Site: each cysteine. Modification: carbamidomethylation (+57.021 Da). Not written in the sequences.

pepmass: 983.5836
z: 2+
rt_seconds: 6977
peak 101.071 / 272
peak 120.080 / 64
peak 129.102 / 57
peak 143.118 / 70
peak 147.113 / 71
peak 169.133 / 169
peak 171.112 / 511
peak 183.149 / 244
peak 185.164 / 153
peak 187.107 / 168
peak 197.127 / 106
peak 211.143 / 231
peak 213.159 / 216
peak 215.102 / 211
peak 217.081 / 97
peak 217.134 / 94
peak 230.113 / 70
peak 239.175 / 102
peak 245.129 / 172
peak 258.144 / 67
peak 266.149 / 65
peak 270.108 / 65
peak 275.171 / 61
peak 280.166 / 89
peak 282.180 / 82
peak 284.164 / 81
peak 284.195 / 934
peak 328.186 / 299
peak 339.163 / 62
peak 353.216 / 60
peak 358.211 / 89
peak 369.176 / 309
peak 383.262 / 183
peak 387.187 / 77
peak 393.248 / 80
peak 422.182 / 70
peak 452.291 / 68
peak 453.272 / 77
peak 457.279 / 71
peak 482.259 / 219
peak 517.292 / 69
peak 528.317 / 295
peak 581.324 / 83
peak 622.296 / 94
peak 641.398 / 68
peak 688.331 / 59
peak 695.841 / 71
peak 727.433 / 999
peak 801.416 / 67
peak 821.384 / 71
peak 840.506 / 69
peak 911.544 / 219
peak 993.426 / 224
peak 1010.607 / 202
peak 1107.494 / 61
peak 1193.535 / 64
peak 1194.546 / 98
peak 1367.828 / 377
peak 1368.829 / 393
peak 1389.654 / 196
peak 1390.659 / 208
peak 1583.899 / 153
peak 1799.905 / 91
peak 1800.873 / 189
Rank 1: AVIVSEPFLVAIPILEQK [0.99]
Modifications: none | Calculated mass: 1965.1551 Da | Explained intensity: 67% | Measured neutral mass: 1965.153 Da | Order taken from the database: A1-V2, S5-E6, P7-L9, P13-I14, L15-E16
Ion assignments:
101.071 → imm. Q
120.080 → imm. F
129.102 → y1-H2O
143.118 → a2
147.113 → y1
171.112 → b2
183.149 → int(IP-CO)
185.164 → int(VI-CO)
187.107 → int(VS)
211.143 → int(IP)
213.159 → int(VI)
217.081 → int(SE)
217.134 → int(PF-CO)
245.129 → int(PF)
258.144 → y2-NH3
275.171 → y2
282.180 → int(AIP)
284.195 → b3
358.211 → int(PFL)
383.262 → b4
387.187 → y3-NH3
452.291 → b5-H2O
453.272 → int(PILE)
457.279 → int(PFLV)
517.292 → y4
528.317 → int(PFLVA)
581.324 → b6-H2O
641.398 → int(PFLVAI)
727.433 → y6
840.506 → y7
911.544 → y8
1010.607 → y9
1367.828 → y12
1368.829 → y12 13C
1583.899 → y14

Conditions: Sample conditions: organism: Mycobacterium smegmatis; material: cell lysate immunoprecipitate; treatment: anti-FLAG pull-down; time: 12 h growth. Digested with trypsin. The fragmentation method was HCD, and the measurements were made on orbitrap.